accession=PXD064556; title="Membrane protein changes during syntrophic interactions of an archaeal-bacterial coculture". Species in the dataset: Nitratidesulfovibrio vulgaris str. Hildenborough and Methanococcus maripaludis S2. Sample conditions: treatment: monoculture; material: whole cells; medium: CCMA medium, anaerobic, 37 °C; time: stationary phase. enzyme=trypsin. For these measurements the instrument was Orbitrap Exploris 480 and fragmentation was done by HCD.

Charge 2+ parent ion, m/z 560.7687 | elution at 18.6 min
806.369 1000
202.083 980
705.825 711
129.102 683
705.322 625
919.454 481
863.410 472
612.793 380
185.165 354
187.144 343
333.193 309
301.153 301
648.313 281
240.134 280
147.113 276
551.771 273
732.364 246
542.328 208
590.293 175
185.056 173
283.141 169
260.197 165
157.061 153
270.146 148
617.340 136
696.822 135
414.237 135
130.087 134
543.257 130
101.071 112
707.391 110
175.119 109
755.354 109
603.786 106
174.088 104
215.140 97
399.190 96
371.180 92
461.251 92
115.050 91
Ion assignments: 147.113: y1 +K | 333.193: y2 +W | 461.251: y3 +Q | 590.293: y4 +E | 705.322: y5 +D | 806.369: y6 +T | 919.454: y7 +L | 202.083: b2 +SN | 129.102: y1-H2O | 130.087: y1-NH3 | 185.056: b2-NH3 | 399.190: b4-NH3 | 174.088: a2 | 187.144: int LT-CO | 215.140: int LT | 101.071: imm. Q
Sequences that fit:
#1 SNLTDEQWK, 99%
Molecular formula: C48H73N13O18 | Monoisotopic mass: 1119.5197 Da | Error: +2.8 ppm | Explained intensity: 52% | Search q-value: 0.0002 | From protein: H(2)-forming methylenetetrahydromethanopterin dehydrogenase related protein (hmdII, Q6LWJ3) | Protein's organism: Methanococcus maripaludis | Neutral mass: 1119.523 Da